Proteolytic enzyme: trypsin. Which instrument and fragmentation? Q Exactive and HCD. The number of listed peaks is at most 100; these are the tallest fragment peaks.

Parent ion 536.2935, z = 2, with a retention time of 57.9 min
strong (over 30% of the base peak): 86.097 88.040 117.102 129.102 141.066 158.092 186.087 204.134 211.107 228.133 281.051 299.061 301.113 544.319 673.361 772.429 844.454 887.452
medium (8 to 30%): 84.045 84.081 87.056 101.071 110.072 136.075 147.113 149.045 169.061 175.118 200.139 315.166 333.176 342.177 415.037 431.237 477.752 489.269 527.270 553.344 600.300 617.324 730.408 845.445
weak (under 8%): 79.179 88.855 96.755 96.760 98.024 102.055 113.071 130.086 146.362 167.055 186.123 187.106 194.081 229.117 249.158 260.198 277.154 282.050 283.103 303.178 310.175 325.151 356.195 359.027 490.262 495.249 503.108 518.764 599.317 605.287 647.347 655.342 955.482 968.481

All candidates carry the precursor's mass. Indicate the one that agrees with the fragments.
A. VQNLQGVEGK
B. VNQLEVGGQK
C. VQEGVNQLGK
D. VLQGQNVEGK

Choose A, VQNLQGVEGK.

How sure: 99%
Matched peaks: 84.05 E-H2O immonium, 84.08 K-NH3 immonium, 86.10 L/I immonium, 87.06 N immonium, 101.07 Q immonium, 102.06 E immonium, 129.10 y1-H2O, 130.09 y1-NH3, 147.11 y1, 186.12 y2-H2O, 187.11 y2-NH3, 200.14 a2, 204.13 y2, 211.11 b2-NH3, 228.13 b2, 315.17 y3-H2O, 325.15 b3-NH3, 333.18 y3, 342.18 b3, 356.20 internal QNL, 477.75 y9-H2O 2+, 489.27 y5, 599.32 y6-H2O, 600.30 y6-NH3, 617.32 y6, 730.41 y7, 844.45 y8, 955.48 y9-NH3
Apparently also in the isolation window: NADVELQQR (2+), giving 175.12 y1, 186.09 b2, 301.11 b3, 303.18 y2, 431.24 y3, 544.32 y4, 673.36 y5, 772.43 y6, 887.45 y7